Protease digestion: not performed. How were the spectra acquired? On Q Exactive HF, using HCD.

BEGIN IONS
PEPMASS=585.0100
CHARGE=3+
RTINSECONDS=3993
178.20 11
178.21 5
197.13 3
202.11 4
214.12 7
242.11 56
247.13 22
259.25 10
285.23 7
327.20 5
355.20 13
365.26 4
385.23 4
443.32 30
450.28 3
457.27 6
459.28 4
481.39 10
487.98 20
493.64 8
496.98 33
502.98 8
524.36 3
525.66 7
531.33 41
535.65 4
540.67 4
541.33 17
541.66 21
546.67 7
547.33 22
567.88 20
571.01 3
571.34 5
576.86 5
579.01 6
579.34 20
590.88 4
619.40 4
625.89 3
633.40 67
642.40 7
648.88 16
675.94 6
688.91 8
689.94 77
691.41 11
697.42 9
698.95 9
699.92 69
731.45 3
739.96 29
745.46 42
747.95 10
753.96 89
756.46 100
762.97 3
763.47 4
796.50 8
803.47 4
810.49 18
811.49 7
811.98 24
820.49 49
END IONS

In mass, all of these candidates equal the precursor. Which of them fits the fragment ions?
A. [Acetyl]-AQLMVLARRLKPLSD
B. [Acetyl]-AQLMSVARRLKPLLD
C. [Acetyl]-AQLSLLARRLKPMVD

It's B: [Acetyl]-AQLMSVARRLKPLLD.

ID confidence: 99%
What each peak is:
* 247.13 = y2
* 457.27 = y4
* 590.88 = y10^2
* 699.92 = y12^2
* 756.46 = y13^2
* 820.49 = y14^2
* 547.33 = y14^3
* 242.11 = b2
* 355.20 = b3
* 648.88 = b11^2
* 753.96 = b13^2
* 810.49 = b14^2
* 625.89 = y11-NH3^2
* 691.41 = y12-NH3^2
* 747.95 = y13-NH3^2
* 811.49 = y14-H2O^2
* 811.98 = y14-NH3^2
* 214.12 = a2
* 327.20 = a3
* 579.01 = prec-H2O^3
* 579.34 = prec-NH3^3